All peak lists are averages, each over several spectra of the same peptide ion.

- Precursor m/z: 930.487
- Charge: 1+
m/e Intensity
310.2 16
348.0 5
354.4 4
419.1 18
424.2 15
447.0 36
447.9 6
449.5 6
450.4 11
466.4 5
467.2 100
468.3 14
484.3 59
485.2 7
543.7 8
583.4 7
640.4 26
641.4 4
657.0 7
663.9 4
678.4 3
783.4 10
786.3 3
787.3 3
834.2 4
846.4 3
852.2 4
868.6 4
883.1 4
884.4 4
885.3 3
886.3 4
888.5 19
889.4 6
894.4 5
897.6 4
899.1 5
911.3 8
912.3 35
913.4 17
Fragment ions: y4 at 484.3 | y6 +GV at 640.4 | b4 at 447.0 | y4-NH3 at 467.2 | a4 at 419.1 | prec-H2O at 912.3 | b4 13C at 447.9 | y4-NH3 13C at 468.3 | y4 13C at 485.2 | y6 13C at 641.4
Candidate: C(+39.99)FGVPLVR (secure)
Calculated monoisotopic mass: 929.4793 Da

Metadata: Organism: Escherichia coli. Ion dissociation was performed by CID. The fragment scans are low resolution (about ±0.5 m/z).